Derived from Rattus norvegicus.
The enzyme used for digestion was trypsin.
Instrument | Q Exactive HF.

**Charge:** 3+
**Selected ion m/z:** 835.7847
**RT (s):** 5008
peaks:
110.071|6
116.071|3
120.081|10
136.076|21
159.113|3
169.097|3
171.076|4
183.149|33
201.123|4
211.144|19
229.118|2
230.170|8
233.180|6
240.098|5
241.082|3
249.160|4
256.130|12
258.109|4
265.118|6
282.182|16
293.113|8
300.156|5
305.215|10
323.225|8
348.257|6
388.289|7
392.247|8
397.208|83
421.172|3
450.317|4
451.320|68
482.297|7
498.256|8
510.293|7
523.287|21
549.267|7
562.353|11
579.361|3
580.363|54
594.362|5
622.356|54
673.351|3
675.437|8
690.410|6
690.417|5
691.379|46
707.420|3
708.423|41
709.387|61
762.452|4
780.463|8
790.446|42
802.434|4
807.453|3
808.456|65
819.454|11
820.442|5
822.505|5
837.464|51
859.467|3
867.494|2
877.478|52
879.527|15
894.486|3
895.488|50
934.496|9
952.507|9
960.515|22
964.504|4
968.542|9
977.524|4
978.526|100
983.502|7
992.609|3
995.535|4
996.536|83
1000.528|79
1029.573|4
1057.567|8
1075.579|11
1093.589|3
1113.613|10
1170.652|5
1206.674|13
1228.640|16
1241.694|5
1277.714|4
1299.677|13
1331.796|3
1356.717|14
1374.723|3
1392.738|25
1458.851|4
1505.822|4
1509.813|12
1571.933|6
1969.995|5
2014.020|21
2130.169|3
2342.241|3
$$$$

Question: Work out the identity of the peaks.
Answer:
y1 451.320
y2 580.363
y3 708.423
y4 837.464
y5 1000.528
y6 1113.613
y7 1228.640
y8 1299.677
y10 1509.813
b1 392.247
b2 523.287
b3 622.356
b4 709.387
b5 808.456
b6 895.488
b7 996.536
b8 1093.589
b9 1206.674
b10 1277.714
b11 1392.738
b12 1505.822
y2-H2O 562.353
y3-H2O 690.410
y4-H2O 819.454
y4-NH3 820.442
y5-NH3 983.502
b4-H2O 691.379
b5-H2O 790.446
b6-H2O 877.478
b7-H2O 978.526
b8-H2O 1075.579
b11-H2O 1374.723
a3 594.362
a5 780.463
a6 867.494
a7 968.542
int. PI-CO 183.149
int. DI-CO 201.123
int. PI 211.144
int. DI 229.118
int. EQ-H2O 240.098
int. EQ 258.109
int. YE-CO 265.118
int. PIA 282.182
int. YE 293.113
int. IAD 300.156
int. PIAD 397.208
int. YEQ 421.172
int. PIADI 510.293
immonium Y 136.076
whole tag 305.215

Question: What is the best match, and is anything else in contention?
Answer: [TMTpro]-SMVSVSTPIADIYEQEK[TMTpro]
How sure: 99%
Other possibilities: none

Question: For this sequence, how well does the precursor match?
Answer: With a calculated m/z of 835.7849, the error comes to -0.3 ppm.